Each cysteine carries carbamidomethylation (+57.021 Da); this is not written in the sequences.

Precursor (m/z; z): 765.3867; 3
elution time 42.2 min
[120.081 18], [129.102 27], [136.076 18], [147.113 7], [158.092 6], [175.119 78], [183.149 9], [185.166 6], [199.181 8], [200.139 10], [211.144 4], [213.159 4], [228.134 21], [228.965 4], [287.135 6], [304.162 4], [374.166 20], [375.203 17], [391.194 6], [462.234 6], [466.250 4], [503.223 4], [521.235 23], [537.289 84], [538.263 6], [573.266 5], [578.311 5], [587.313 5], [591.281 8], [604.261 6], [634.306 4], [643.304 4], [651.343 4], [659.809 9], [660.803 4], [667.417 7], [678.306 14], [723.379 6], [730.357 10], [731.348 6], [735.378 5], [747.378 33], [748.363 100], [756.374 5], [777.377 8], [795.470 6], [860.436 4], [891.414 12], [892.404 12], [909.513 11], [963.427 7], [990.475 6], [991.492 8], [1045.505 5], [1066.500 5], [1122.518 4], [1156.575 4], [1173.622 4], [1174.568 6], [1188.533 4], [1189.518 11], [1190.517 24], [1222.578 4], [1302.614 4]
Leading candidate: KGLTPAVQNYTMVNVSDNSGAK (confident)
Modified residues: none; Chemical formula: C97H160N28O34S; Calculated monoisotopic mass: 2293.1372 Da; Precursor error: +0.4 ppm; Backbone bonds with an ion: 11 of 21; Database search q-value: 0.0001; Order not fixed by the main ion series: K1-V7, D17-A21
Marked peaks:
mz,ion
129.102,y1-H2O
136.076,imm Y
147.113,y1
200.139,y2-H2O
287.135,y6-H2O^2
573.266,y6-H2O
578.311,b11-H2O^2
587.313,b11^2
591.281,y6
667.417,b7
678.306,y7
777.377,y8
795.470,b8
891.414,y9
909.513,b9
990.475,y10
1173.622,b11
1222.578,y12

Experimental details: Conditions of this sample: organism: Metallosphaera javensis; material: whole cells; treatment: none (host monoculture). Proteins were subjected to digestion with trypsin. Instrument: Orbitrap Exploris 480; fragmentation: HCD.